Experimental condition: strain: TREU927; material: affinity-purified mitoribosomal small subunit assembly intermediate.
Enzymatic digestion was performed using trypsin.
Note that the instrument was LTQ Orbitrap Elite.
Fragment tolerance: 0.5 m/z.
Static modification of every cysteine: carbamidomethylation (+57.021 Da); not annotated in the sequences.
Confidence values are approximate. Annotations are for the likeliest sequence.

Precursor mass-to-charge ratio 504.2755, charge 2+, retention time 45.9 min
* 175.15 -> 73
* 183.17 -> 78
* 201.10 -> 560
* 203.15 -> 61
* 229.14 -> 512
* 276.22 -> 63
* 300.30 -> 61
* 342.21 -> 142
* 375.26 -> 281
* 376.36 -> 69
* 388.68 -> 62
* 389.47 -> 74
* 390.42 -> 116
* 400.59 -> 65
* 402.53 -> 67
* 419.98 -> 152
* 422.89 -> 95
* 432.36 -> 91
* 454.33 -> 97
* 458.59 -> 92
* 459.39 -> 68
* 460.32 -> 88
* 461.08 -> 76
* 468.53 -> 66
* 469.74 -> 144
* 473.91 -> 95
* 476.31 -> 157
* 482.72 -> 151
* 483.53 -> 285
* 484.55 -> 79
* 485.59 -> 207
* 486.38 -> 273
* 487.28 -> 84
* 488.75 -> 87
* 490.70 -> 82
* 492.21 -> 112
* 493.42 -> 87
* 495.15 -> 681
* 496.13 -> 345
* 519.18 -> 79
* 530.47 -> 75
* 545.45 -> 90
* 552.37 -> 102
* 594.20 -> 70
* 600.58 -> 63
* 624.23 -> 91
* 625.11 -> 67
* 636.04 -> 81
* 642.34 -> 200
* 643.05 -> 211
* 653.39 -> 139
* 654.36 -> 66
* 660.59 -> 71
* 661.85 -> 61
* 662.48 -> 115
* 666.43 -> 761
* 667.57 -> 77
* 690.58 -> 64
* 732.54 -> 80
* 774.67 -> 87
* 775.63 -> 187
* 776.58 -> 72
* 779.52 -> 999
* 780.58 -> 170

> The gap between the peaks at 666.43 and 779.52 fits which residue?
Gap 113.09: leucine or isoleucine (L/I), residue mass 113.08.

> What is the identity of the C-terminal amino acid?
K, lysine.

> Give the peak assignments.
276.22 [y2+]; 552.37 [y4+]; 666.43 [y5+]; 779.52 [y6+]; 390.42 [y6++]; 229.14 [b2+]; 342.21 [b3+]; 732.54 [b6+]; 201.10 [a2+]; 495.15 [p-H2O++]; 667.57 [y5+ M+1]; 780.58 [y6+ M+1]

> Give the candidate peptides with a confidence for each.
DLINYLEK, 0.95

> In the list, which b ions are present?
b2, b3 and b6.

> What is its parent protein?
Probable eukaryotic initiation factor 4A (Tb11.01.0610, Q384E1), residues 485 to 492.